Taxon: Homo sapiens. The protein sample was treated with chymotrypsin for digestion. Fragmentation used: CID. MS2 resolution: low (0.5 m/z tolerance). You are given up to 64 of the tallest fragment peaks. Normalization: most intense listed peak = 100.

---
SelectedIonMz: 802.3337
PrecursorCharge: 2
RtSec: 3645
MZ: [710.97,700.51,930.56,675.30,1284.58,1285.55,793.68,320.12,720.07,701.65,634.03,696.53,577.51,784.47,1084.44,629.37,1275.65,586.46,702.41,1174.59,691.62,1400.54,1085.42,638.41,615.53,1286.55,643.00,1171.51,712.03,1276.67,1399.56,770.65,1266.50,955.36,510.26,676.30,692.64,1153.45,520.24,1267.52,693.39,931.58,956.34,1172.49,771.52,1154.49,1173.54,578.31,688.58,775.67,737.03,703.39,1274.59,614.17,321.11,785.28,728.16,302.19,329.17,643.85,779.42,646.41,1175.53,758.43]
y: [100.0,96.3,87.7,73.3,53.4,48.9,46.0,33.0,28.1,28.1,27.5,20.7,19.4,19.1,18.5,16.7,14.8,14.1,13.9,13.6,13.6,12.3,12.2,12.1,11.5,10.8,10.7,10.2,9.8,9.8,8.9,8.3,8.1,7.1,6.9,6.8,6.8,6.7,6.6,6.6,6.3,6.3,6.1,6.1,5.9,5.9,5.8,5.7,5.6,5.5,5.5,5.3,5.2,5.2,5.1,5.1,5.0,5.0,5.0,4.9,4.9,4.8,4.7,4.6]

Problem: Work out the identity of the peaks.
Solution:
320.12 → y2 +DW
520.24 → y4 +SI
614.17 → b5
955.36 → b8 +PDE
1084.44 → b9 +E
1171.51 → b10 +S
1284.58 → b11 +I
643.00 → b11^2
1399.56 → b12 +D
700.51 → b12^2
302.19 → y2-H2O
720.07 → y12-H2O^2
1153.45 → b10-H2O
1266.50 → b11-H2O
586.46 → b10^2 or a5
793.68 → precursor-H2O^2
1085.42 → b9 M+1
1154.49 → b10-H2O M+1
1172.49 → b10 M+1
1267.52 → b11-H2O M+1
1285.55 → b11 M+1

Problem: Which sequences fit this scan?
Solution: M[+15.9949]VEHTPDEESIDW
Match probability: 98%
Alternative assignments: nothing close

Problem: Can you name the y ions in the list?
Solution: y2 and y4.

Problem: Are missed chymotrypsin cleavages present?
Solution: None.